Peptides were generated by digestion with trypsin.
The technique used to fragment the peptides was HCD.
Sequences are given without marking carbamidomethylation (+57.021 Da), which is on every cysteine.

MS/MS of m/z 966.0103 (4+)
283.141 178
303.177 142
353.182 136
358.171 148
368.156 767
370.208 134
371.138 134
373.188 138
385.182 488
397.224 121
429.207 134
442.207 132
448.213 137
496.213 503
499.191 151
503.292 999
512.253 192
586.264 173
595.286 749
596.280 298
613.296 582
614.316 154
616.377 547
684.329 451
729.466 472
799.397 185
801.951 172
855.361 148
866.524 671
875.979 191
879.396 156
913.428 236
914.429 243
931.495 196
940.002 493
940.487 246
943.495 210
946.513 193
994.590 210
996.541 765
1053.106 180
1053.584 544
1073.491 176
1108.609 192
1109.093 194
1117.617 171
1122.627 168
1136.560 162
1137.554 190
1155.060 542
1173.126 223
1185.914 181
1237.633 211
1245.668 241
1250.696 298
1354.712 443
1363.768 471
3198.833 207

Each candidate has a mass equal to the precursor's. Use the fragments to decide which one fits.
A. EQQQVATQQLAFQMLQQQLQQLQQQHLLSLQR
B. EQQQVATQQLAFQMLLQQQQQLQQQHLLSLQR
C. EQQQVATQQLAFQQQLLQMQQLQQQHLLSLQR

Which one? C, EQQQVATQQLAFQQQLLQMQQLQQQHLLSLQR.

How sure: 0.99
Ions assigned: y2+ +QR (303.177); y4+ +SL (503.292); y5+ +L (616.377); y6+ +L (729.466); y7+ +H (866.524); y8+ +Q (994.590); y9+ +Q (1122.627); y10+ +Q (1250.696); y11+ +L (1363.768); y14++ +MQQ (875.979); y15++ +Q (940.002); y16++ +L (996.541); y17++ +L (1053.106); b5+ (613.296); b6+ +A (684.329); b8+ +TQ (913.428); y13-NH3++ (801.951); y15-NH3++ (931.495); y18-NH3++ (1108.609); b3-H2O+ (368.156); b4-H2O+ (496.213); b5-H2O+ (595.286); b10-H2O+ (1136.560); b10-NH3+ (1137.554); a3+ (358.171); int(QQL) (370.208); int(LQM) (373.188); int(QQQ) (385.182); int(ATQQ) (429.207); b8+ 13C (914.429)